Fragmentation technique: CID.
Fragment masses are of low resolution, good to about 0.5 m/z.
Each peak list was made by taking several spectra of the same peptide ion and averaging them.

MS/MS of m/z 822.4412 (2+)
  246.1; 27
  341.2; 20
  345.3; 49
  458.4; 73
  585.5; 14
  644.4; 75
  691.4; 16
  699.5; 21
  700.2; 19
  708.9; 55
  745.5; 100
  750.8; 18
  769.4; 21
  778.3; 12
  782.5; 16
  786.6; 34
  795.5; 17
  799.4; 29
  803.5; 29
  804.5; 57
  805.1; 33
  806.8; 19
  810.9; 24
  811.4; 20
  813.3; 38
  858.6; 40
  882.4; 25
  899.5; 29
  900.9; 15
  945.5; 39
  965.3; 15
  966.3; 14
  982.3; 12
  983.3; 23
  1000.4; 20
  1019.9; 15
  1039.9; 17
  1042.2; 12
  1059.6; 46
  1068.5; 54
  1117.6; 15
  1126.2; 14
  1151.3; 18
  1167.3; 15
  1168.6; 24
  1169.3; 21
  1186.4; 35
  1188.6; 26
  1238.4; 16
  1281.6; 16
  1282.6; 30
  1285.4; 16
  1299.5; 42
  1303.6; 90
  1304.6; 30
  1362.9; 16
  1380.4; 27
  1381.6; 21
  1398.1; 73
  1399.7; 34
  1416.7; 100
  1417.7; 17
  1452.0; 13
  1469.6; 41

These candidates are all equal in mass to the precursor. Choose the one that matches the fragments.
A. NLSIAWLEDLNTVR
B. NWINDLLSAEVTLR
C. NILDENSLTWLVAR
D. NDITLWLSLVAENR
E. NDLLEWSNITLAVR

NILDENSLTWLVAR, candidate C. Counting the matched b and y ions gives 4 for A, 1 for B, 21 for C, 1 for D and 10 for E.

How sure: 99%
Fragment assignments: 246.1 (y2), 345.3 (y3), 458.4 (y4), 644.4 (y5), 745.5 (y6), 858.6 (y7), 945.5 (y8), 1059.6 (y9), 1188.6 (y10), 1303.6 (y11), 1416.7 (y12), 708.9 (y12^2+), 341.2 (b3), 585.5 (b5), 699.5 (b6), 786.6 (b7), 899.5 (b8), 1000.4 (b9), 1186.4 (b10), 1299.5 (b11), 1469.6 (b13), 769.4 (b7-NH3), 882.4 (b8-NH3), 1168.6 (b10-H2O), 1281.6 (b11-H2O), 1282.6 (b11-NH3), 813.3 (prec-H2O^2+), 1304.6 (y11 isotope), 1417.7 (y12 isotope)